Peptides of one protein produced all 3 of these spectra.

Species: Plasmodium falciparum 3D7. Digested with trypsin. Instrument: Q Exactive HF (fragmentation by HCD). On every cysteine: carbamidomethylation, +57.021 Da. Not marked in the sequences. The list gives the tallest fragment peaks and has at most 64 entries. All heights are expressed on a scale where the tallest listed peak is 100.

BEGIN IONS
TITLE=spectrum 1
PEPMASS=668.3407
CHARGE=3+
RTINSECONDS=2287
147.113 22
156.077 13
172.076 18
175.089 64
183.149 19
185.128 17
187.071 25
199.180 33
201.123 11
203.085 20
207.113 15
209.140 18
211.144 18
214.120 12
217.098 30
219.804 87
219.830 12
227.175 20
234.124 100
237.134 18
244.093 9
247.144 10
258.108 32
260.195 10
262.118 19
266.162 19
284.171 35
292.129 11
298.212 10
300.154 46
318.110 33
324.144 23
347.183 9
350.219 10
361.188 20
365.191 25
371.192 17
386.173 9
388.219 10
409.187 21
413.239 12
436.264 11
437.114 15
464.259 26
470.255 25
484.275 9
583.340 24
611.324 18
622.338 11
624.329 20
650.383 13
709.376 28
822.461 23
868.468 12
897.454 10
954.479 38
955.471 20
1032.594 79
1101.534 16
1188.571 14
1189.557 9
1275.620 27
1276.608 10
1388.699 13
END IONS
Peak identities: y1 (147.113), a2 (175.089), b2 (203.085), GGE internal (244.093), ADA internal (258.108), FGG internal (262.118), y2-H2O (266.162), y2 (284.171), SFG internal (292.129), ALL internal (298.212), DAL internal (300.154), b3 (318.110), EQL internal (371.192), DALL internal (413.239), y3 (470.255), y4 (583.340), y7 (897.454), y8 (954.479), y9 (1101.534), y10 (1188.571), y11 (1275.620), y12 (1388.699)
Top candidate: MADALLLSSFGGEQLWHK 99%

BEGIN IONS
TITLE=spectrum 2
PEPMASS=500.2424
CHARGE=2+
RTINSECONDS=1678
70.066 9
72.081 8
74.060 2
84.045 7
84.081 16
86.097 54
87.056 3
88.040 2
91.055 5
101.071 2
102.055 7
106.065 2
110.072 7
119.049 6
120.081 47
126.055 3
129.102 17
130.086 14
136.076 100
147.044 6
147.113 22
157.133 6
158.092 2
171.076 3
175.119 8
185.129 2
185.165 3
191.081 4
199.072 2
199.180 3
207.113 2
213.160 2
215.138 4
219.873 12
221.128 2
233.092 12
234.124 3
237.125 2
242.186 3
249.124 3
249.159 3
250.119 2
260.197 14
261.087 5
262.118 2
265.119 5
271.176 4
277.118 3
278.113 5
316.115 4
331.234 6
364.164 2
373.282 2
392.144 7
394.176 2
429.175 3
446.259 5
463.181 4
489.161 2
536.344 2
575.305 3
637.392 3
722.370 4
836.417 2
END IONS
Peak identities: imm E-H2O (84.045), imm K-NH3 (84.081), imm L/I (86.097), imm N (87.056), imm D (88.040), imm E (102.055), imm F (120.081), y1-H2O (129.102), y1-NH3 (130.086), imm Y (136.076), y1 (147.113), AL-CO internal (157.133), AL internal (185.129), NF-CO internal (234.124), y2-H2O (242.186), FE-CO internal (249.124), a2 (250.119), y2 (260.197), b2-NH3 (261.087), NF internal (262.118), FE internal (277.118), b2 (278.113), EDA internal (316.115), y3 (331.234), FED internal (392.144), y4 (446.259), FEDA internal (463.181), y5 (575.305), y6 (722.370), y7 (836.417)
Top candidate: YNFEDALK 99%

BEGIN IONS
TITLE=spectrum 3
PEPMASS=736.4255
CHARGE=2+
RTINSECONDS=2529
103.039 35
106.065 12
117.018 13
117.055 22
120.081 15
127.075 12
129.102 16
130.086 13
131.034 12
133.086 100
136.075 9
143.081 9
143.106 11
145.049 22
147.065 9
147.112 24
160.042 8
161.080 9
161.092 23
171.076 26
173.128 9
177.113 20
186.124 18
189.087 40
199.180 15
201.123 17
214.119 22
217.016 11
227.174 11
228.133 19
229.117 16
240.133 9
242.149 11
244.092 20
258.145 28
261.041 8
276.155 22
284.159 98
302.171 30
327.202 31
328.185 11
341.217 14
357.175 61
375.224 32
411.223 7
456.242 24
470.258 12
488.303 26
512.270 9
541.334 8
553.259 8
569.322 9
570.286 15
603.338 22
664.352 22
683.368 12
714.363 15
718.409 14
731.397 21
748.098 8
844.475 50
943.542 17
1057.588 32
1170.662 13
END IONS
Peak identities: y1-H2O (129.102), y1-NH3 (130.086), y1 (147.112), a2 (161.092), b2-H2O (171.076), SL-CO internal (173.128), NV-CO internal (186.124), b2 (189.087), LL-CO internal (199.180), SL internal (201.123), NV internal (214.119), LL internal (227.174), LN internal (228.133), DI internal (229.117), LQ internal (242.149), QD internal (244.092), y2-H2O (258.145), y2 (276.155), b3-H2O (284.159), b3 (302.171), LNV internal (327.202), DIV internal (328.185), LLN internal (341.217), LQD internal (357.175), y3 (375.224), VLQD internal (456.242), LQDI internal (470.258), y4 (488.303), b5-NH3 (512.270), y5 (603.338), y6-NH3 (714.363), y6 (731.397), y7 (844.475), y8 (943.542), y9 (1057.588), y10 (1170.662)
Top candidate: TSLLNVLQDIVEK 99%

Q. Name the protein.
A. Protein transport protein SEC31 (PF3D7_0214100, O96221).

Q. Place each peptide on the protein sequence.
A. YNFEDALK (64-71), MADALLLSSFGGEQLWHK (756-773), TSLLNVLQDIVEK (873-885).

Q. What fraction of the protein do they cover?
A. Covered: 39 of 1471 residues = 3%.